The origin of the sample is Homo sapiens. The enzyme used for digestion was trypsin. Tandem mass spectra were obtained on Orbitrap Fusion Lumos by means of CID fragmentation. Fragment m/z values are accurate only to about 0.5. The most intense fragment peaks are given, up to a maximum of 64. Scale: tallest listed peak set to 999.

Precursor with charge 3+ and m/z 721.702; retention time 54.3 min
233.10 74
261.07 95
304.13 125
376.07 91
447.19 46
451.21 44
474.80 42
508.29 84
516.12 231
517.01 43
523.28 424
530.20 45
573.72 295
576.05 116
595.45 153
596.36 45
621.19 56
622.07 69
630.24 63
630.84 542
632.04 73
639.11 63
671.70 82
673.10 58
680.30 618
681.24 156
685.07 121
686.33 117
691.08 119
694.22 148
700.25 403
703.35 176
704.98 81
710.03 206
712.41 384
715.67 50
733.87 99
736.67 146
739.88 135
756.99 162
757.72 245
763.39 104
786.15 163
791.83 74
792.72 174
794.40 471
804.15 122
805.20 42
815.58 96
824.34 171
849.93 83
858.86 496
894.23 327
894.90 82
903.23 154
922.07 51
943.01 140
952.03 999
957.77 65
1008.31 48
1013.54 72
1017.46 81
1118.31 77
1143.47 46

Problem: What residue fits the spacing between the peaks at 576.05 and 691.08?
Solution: With a residue mass of 115.03, aspartate (D) matches the gap of 115.03.

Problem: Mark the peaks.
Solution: {"304.13": "y2", "516.12": "y4", "474.80": "y5^2", "523.28": "y6^2", "630.84": "y8^2", "680.30": "y9^2", "794.40": "y11^2", "530.20": "y11^3", "858.86": "y12^2", "894.23": "y13^2", "952.03": "y14^2", "261.07": "b2", "376.07": "b3", "447.19": "b4", "576.05": "b5", "691.08": "b6", "804.15": "b7", "903.23": "b8", "1017.46": "b9", "1118.31": "b10", "824.34": "b12^2", "622.07": "y8-H2O^2", "943.01": "y14-H2O^2", "815.58": "b12-H2O^2", "233.10": "a2", "517.01": "y4 13C", "805.20": "b7 13C"}

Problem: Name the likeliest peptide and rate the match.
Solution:
- M(ox)LDAEDIVNTPK(tmtpro)PDER (near certain, 99%)

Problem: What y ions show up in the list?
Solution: y2, y4, y5, y6, y8, y9, y11, y12, y13 and y14.